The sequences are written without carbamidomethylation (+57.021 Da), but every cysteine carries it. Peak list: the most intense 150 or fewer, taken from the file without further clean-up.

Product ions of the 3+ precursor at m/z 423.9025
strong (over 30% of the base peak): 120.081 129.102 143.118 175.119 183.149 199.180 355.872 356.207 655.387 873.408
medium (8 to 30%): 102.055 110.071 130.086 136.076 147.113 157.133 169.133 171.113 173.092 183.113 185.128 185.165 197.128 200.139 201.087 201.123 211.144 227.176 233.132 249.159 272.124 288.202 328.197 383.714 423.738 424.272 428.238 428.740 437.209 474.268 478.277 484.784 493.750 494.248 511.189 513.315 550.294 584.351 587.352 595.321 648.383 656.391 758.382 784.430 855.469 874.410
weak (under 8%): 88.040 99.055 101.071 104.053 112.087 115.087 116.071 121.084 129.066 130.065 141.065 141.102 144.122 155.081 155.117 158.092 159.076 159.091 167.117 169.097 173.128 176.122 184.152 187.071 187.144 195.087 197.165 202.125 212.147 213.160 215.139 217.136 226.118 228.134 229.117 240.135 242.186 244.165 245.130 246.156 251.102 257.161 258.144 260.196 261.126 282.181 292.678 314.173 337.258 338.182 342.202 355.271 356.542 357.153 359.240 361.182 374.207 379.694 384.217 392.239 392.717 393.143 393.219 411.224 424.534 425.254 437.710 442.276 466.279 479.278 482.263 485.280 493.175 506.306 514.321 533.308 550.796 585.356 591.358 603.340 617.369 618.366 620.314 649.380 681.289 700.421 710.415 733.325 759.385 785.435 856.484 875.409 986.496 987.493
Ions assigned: imm D = 88.040, imm E = 102.055, imm R-NH3 = 112.087, imm Y = 136.076, a2 = 143.118, a2 13C = 144.122, y1-NH3 = 158.092, b2 = 171.113, y1 = 175.119, y1 13C = 176.122, y2 = 338.182, internal LLD = 342.202, y5^2 = 379.694, y6^2 = 437.209, y6^2 13C = 437.710, y3 = 466.279, y7^2 = 493.750, y7^2 13C = 494.248, y8^2 = 550.294, y8^2 13C = 550.796, y4 = 595.321, y5 = 758.382, y5 13C = 759.385, y6 = 873.408, y6 13C = 874.410, y6 13C2 = 875.409, y7 = 986.496, y7 13C = 987.493
ID: AVLLDYEKYR
Confidence in the match: fairly confident, 90%
PTMs: none
Precursor mass error: +7.2 ppm
Share of listed intensity explained: 26%
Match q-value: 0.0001
Order not fixed by the main ion series: A1-V2

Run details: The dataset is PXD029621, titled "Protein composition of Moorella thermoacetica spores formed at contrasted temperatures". Organism: Moorella thermoacetica ATCC 39073. Sample details: strain: ATCC 39073; material: spores; treatment: sporulation at 55 °C; medium: meat liver agar; extract: total spore protein extract. The digest was prepared with trypsin. Data were collected with HCD fragmentation on Exactive Plus.